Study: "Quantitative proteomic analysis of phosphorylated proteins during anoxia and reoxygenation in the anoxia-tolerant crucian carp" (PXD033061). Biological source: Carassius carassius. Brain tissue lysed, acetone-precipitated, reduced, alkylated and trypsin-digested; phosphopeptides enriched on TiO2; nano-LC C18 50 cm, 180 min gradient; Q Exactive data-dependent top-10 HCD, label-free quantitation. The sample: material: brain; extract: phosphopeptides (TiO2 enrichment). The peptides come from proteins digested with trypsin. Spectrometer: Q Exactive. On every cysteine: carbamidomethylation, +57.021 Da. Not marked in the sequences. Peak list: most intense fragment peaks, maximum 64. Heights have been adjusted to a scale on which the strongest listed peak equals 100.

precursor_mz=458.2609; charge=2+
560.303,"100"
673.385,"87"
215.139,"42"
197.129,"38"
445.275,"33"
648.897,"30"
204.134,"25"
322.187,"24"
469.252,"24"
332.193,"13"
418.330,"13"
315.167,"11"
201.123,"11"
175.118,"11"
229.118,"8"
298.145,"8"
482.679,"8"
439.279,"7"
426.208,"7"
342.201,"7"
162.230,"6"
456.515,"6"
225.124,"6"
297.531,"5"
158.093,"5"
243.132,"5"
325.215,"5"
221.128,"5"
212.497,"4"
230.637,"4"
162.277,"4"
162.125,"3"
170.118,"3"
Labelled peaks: y2 +GK 204.134 | y3 +Q 332.193 | y4 +L 445.275 | y5 +D 560.303 | y6 +L 673.385 | b2 +EI 243.132 | y3-NH3 315.167 | b2-H2O 225.124 | a2 215.139 | int(LD-CO) 201.123 | int(LD) 229.118 | int(ILD) 342.201
Top candidate: EILDLQGK
Chance of being right: 0.99
Chemical formula: C40H70N10O14
Calculated mass: 914.5073 Da
Intensity explained: 61%
Bonds covered: 5 of 7
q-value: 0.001
Stretches of unproven order: E1-I2, G7-K8